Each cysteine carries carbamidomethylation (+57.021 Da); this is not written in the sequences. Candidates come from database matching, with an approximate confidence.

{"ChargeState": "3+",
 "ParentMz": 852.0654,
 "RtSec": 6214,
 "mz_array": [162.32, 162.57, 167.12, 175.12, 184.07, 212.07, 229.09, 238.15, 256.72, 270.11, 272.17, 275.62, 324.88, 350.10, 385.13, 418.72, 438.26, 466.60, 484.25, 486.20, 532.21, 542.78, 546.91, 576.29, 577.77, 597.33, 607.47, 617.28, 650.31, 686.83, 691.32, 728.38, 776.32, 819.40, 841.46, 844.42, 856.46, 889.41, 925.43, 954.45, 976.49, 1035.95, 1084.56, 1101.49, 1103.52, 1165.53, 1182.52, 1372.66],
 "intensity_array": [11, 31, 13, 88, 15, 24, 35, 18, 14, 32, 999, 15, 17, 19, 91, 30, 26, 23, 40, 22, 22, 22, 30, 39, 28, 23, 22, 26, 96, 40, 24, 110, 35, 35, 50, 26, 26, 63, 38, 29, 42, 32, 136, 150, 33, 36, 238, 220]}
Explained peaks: 175.12 y(1) +R, 272.17 y(2) +P, 484.25 y(4) +PD, 597.33 y(5) +L, 728.38 y(6) +M, 841.46 y(7) +I, 1372.66 y(12), 686.83 y(12)(2+), 229.09 b(2) +NN, 576.29 b(5) +PIH, 691.32 b(6) +D, 819.40 b(7) +K, 1182.52 b(10) +S(+79.97)PV, 212.07 b(2)-17, 1084.56 b(10)-98, 542.78 b(10)-98(2+), 270.11 int. PGD, 385.13 int. PGDD, 532.21 int. PGDDF
Peptide call: NNPIHDKS(+79.97)PVPGDDFIMLPDPR
Confidence: 99%
Mods: phosphorylation on S8
Calculated mass: 2553.1723 Da
Error: +0.8 ppm
Share of listed intensity explained: 70%
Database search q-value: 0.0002
Protein match: Vacuolar protein sorting-associated protein 13C-like isoform X1 (LOC113049513, A0A6P6K631)
Position in protein: 2354-2375
Observed mass: 2553.174 Da

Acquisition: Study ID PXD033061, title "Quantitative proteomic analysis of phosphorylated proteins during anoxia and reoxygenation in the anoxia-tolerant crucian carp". The specimen is from Carassius carassius. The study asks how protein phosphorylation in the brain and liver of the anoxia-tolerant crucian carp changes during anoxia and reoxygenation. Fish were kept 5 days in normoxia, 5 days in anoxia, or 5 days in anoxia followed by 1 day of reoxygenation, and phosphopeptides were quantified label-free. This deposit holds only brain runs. Sample conditions: material: brain; extract: phosphopeptides (TiO2 enrichment). The peptides come from proteins digested with trypsin. The instrument used was Q Exactive.